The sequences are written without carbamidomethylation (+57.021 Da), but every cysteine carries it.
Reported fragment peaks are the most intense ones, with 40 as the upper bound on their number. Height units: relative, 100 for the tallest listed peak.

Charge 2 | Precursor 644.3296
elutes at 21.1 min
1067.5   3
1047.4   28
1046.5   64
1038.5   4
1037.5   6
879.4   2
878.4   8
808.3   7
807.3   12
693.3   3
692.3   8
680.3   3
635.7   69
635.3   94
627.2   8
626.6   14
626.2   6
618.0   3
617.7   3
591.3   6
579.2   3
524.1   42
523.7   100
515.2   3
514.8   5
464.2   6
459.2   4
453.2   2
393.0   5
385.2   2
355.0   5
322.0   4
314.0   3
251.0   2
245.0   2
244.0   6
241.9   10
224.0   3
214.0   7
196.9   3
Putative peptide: QLPAADTSTQAGK
ID confidence: good
Precursor mass error: -1.5 ppm
Cleavages seen: 5 of 12
Neutral mass: 1286.645 Da
Order not shown by the fragments: Q1-L2, P3-A4, S8-K13
Annotation: y11^2+ = 523.7, precursor-H2O^2+ = 635.3, y11 = 1046.5, y11 iso1 = 1047.4, y8 = 807.3, y7 = 692.3, y9 = 878.4, y8 iso1 = 808.3, b5-NH3 = 464.2, y6 = 591.3, b11-NH3 = 1067.5, b7-NH3 = 680.3, b6-NH3 = 579.2, y7 iso1 = 693.3, y9 iso1 = 879.4, y4-H2O = 385.2

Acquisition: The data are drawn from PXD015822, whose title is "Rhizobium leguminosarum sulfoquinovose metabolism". Source organism: Rhizobium cf. leguminosarum. Recorded for this sample: material: whole cell lysate; treatment: sulfoquinovose. Digested with trypsin. MS2 spectra: CID, acquired on LTQ Orbitrap Elite. The fragment scans are low resolution (about ±0.5 m/z).